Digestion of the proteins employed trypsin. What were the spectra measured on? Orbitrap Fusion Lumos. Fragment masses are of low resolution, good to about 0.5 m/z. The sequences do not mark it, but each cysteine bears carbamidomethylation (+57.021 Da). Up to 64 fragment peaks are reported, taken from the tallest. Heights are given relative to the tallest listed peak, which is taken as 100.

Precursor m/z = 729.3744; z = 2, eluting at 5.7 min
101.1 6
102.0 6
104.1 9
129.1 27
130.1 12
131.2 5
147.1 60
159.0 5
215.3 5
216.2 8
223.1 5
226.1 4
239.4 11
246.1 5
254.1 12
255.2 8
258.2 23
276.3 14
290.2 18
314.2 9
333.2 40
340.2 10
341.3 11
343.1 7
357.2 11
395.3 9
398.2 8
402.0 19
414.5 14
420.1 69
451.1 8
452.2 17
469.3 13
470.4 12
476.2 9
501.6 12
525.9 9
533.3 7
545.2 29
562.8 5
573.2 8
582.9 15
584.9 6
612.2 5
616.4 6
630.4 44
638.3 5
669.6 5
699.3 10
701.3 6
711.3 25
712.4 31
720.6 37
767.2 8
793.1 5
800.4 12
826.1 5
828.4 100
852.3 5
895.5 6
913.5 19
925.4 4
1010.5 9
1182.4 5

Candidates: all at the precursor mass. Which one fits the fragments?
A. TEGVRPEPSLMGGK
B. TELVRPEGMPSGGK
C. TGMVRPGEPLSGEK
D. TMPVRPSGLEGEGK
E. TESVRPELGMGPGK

C, which is TGMVRPGEPLSGEK.

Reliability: 99%
Peak assignments: b8 at 828.4, y4 at 420.1, y1 at 147.1, y6 at 630.4, y3 at 333.2, prec-H2O(2+) at 720.6, b5 at 545.2, y1-H2O at 129.1, y2-H2O at 258.2, y9 at 913.5, b3 at 290.2, y2 at 276.3, a8 at 800.4, b7 at 699.3, a10 at 1010.5, M immonium at 104.1, y5 at 533.3, y11(2+) at 584.9, y9-H2O at 895.5, b2 at 159.0, b9 at 925.4